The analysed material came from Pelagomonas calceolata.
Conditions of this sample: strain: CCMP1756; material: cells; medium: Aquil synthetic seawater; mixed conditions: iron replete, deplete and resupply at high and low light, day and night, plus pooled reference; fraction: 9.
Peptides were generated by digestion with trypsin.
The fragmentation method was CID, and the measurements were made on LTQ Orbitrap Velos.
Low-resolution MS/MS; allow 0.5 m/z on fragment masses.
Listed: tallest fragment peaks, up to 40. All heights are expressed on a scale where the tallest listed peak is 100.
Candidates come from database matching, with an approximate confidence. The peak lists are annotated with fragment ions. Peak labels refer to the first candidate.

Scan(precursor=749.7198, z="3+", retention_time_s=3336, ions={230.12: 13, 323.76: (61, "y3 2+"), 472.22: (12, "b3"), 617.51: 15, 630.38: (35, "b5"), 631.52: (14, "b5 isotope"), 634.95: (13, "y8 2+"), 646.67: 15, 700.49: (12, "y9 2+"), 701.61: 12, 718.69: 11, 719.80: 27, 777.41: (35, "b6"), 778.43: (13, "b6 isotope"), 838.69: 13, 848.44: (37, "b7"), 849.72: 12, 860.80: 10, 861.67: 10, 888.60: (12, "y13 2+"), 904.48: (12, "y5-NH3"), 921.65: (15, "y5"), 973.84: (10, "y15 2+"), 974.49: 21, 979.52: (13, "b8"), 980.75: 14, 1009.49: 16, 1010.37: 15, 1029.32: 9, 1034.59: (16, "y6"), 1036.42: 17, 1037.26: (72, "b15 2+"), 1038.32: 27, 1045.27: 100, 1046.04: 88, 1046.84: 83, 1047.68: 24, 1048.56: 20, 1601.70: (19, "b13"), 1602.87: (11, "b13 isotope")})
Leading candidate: (+229.16)-AGNTGFAMSFLC(+57.02)DK(+229.16)NR (near certain)
Precursor mass error: +1.5 ppm
Bonds covered: 10 of 15
Order not shown by the fragments: G2-N3, T4-G5, S9-F10, C12-D13, K14-N15